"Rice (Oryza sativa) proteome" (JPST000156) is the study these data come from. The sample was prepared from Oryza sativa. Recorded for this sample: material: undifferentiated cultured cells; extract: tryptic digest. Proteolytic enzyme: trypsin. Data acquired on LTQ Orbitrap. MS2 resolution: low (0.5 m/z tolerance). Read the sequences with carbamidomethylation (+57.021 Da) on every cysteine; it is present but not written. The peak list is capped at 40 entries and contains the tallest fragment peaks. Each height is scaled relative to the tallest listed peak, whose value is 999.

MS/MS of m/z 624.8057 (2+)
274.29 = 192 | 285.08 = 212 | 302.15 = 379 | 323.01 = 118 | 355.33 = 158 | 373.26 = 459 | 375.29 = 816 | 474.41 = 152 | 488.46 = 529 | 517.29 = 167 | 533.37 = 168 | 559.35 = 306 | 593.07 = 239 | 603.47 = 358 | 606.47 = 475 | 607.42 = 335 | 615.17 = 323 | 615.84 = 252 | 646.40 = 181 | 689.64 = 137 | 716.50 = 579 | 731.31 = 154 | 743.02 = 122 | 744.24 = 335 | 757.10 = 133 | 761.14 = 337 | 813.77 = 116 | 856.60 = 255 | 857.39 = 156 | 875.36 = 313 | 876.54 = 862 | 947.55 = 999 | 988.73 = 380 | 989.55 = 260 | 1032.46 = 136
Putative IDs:
* WDACLDISIR [95%]
PTMs: only the fixed ones | Theoretical neutral mass: 1247.5969 Da | Matched intensity: 55% | Bond coverage: 6 of 9 | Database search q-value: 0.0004 | Taxon: Oryza sativa | Measured neutral mass: 1247.597 Da | Order taken from the database: W1-D2, S8-R10
Labelled peaks: 375.29 is y3 +SIR; 488.46 is y4 +I; 603.47 is y5 +D; 716.50 is y6 +L; 876.54 is y7 +C; 947.55 is y8 +A; 474.41 is y8^2; 302.15 is b2 +WD; 373.26 is b3 +A; 533.37 is b4 +C; 646.40 is b5 +L; 355.33 is b3-H2O; 274.29 is a2; 615.84 is precursor-H2O^2